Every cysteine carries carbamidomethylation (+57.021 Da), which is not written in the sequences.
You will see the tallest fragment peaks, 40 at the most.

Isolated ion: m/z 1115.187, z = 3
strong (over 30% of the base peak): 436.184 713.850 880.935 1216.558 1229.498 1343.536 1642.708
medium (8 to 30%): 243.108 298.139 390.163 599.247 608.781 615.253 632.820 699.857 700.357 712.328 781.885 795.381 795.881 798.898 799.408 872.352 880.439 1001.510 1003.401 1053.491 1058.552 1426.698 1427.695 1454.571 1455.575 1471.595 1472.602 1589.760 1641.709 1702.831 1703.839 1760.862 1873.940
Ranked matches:
  YPEALEQGRGDPIYLGIQNPEMCLYCEK - confident
Molecular formula: C146H223N37O47S3
Share of listed intensity explained: 82%
Cleavages seen: 14 of 27
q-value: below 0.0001
Protein match: Interleukin-36 gamma (IL36G, Q9NZH8)
Taxon: Homo sapiens
Measured neutral mass: 3342.539 Da
What each peak is: 243.108 = int(QN), 298.139 = int(PEA), 390.163 = b3+, 436.184 = y3+, 599.247 = y4+, 608.781 = b11++, 615.253 = y9++, 712.328 = y5+, 713.850 = b13++, 795.381 = b14++, 795.881 = b14++ 13C, 872.352 = y6+, 880.439 = b16++, 880.935 = b16++ 13C, 1003.401 = y7+, 1216.558 = b11+, 1229.498 = y9+, 1343.536 = y10+, 1426.698 = b13+, 1427.695 = b13+ 13C, 1454.571 = y11-NH3+, 1455.575 = y11-NH3+ 13C, 1471.595 = y11+, 1472.602 = y11+ 13C, 1589.760 = b14+, 1641.709 = y13+, 1642.708 = y13+ 13C, 1702.831 = b15+, 1703.839 = b15+ 13C

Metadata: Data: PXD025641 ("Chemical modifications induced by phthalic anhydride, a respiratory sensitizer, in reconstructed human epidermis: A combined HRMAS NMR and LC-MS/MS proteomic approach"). The sample comes from Homo sapiens. Peptides were generated by digestion with trypsin. Recorded on Q Exactive HF.